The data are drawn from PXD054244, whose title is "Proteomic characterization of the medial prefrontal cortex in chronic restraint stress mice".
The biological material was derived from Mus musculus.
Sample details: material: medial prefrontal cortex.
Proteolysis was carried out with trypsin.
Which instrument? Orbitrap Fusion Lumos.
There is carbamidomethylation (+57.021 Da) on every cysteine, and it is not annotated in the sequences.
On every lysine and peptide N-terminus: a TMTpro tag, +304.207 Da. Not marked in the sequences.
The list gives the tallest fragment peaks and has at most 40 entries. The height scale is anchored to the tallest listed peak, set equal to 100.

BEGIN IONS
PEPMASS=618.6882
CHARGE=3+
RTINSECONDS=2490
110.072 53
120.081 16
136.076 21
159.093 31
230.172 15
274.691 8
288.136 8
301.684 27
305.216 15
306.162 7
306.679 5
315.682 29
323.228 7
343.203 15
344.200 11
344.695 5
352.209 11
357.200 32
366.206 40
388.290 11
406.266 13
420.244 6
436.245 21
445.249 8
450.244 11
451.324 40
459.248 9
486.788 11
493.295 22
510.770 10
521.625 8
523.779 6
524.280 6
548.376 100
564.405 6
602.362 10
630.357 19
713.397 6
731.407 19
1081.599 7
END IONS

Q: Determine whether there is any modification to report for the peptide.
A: No modification to report.

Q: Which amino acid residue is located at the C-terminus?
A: Lysine (K).

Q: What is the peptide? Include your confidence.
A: TSHTWFEIPK
Chance of being right: 0.99

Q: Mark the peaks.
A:
ion	m/z
immonium H	110.072
immonium F	120.081
immonium W	159.093
y2^2+	274.691
int(TW)	288.136
intact tag	305.216
b3-18^2+	306.679
b3^2+	315.682
b4-18^2+	357.200
b4^2+	366.206
b1	406.266
b5-18^2+	450.244
y1	451.324
b5^2+	459.248
b2	493.295
b6-18^2+	523.779
b6-18^2+ iso1	524.280
y2	548.376
a3	602.362
b3	630.357
b4-18	713.397
b4	731.407